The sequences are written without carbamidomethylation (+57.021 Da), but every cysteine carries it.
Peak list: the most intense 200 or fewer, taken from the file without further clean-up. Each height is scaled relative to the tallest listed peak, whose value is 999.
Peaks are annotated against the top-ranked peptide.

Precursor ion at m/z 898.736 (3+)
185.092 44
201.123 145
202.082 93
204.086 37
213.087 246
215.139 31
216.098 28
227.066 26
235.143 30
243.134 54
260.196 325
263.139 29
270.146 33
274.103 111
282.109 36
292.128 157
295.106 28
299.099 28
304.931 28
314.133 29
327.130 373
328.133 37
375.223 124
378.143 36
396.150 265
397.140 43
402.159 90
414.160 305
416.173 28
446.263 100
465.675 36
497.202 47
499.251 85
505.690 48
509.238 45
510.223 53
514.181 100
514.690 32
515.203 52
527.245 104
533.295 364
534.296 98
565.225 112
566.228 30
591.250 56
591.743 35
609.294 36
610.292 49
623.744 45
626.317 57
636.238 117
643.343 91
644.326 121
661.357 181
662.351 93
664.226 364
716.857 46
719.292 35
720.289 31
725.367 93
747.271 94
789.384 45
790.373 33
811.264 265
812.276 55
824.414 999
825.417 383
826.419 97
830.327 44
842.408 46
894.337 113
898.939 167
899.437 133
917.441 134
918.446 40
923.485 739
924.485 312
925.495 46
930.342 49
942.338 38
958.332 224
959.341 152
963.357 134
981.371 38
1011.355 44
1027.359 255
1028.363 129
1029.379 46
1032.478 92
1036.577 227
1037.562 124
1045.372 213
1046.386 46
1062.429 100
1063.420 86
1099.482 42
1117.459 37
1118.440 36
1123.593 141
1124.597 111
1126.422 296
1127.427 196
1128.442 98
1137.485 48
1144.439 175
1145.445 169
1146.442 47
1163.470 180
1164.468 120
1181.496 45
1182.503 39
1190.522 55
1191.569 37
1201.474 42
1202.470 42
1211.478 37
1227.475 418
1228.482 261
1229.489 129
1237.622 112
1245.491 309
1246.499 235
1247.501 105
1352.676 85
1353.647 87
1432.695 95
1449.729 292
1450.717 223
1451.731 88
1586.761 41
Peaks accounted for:
mz,ion
185.092,internal PD-CO
201.123,internal VT
202.082,internal NS
213.087,internal PD
216.098,internal QS
227.066,b(2)
235.143,internal VY-CO
260.196,y(2)
263.139,internal VY
274.103,internal SAD
292.128,internal YQ
314.133,internal TPD
327.130,internal PDN
328.133,internal PDN M+1
375.223,y(3)
397.140,b(8)-H2O++
414.160,internal PDNS
446.263,y(4)
514.181,b(10)-H2O++
527.245,internal PDNSL
533.295,y(5)
534.296,y(5) M+1
626.317,internal PDNSLV
636.238,a(7)
643.343,y(6)-H2O
644.326,y(6)-NH3
661.357,y(6)
664.226,b(7)
716.857,y(13)-NH3++
725.367,y(13)++
747.271,b(8)-CH4SO
811.264,b(8)
824.414,y(7)
825.417,y(7) M+1
826.419,y(7) M+2
894.337,b(9)-CH4SO
923.485,y(8)
924.485,y(8) M+1
925.495,y(8) M+2
930.342,a(9)
958.332,b(9)
959.341,b(9) M+1
981.371,b(10)-CH4SO
1027.359,b(10)-H2O
1028.363,b(10)-H2O M+1
1036.577,y(9)
1045.372,b(10)
1123.593,y(10)
1124.597,y(10) M+1
1126.422,b(11)-H2O
1127.427,b(11)-H2O M+1
1144.439,b(11)
1145.445,b(11) M+1
1146.442,b(11) M+2
1181.496,b(12)-CH4SO
1182.503,b(12)-CH4SO M+1
1227.475,b(12)-H2O
1228.482,b(12)-H2O M+1
1229.489,b(12)-H2O M+2
1237.622,y(11)
1245.491,b(12)
1246.499,b(12) M+1
1247.501,b(12) M+2
1352.676,y(12)
1432.695,y(13)-NH3
1449.729,y(13)
Peptide candidates:
  (pyro)-QDGGGEHM(ox)FSVTPDNSLVYQSADLK: near certain
Mods: cyclisation to pyroglutamate on the N-terminus and oxidation on M8

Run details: Derived from Dreissena polymorpha. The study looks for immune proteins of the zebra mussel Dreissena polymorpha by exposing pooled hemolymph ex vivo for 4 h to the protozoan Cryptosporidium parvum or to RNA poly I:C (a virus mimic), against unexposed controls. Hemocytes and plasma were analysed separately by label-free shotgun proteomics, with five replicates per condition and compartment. Proteins were subjected to digestion with trypsin. Analysis was carried out on Q Exactive HF.